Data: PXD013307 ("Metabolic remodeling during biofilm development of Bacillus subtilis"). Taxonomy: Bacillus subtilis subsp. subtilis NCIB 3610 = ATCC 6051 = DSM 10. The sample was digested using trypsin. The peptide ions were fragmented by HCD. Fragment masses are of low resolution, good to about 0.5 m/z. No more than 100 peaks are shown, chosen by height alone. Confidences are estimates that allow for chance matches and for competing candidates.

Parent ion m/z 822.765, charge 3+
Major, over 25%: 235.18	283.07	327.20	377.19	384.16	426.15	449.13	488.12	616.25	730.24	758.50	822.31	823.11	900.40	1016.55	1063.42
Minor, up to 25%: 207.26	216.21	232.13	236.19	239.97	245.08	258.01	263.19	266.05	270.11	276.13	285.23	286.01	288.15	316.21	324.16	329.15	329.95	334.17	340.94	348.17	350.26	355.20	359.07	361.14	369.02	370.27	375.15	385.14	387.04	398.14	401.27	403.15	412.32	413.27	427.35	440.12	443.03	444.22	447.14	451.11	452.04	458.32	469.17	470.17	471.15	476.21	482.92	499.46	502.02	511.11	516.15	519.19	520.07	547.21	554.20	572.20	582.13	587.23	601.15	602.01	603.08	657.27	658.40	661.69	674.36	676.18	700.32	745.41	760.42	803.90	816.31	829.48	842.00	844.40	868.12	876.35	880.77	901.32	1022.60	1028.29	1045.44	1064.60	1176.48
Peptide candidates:
- VYADVTGEVTSDNVTAVSAAIQKK | 99%
Modified residues: none | Calculated monoisotopic mass: 2465.2649 Da | Matched intensity: 14% | From protein: Swarming motility protein SwrC (swrC, O31501) | Position in protein: 832-855
Peak labels:
403.15,y3
658.40,y6
745.41,y7
844.40,y8
1016.55,y10
816.31,y16 2+
263.19,b2
334.17,b3
449.13,b4
676.18,b13 2+
245.08,b2-H2O
235.18,a2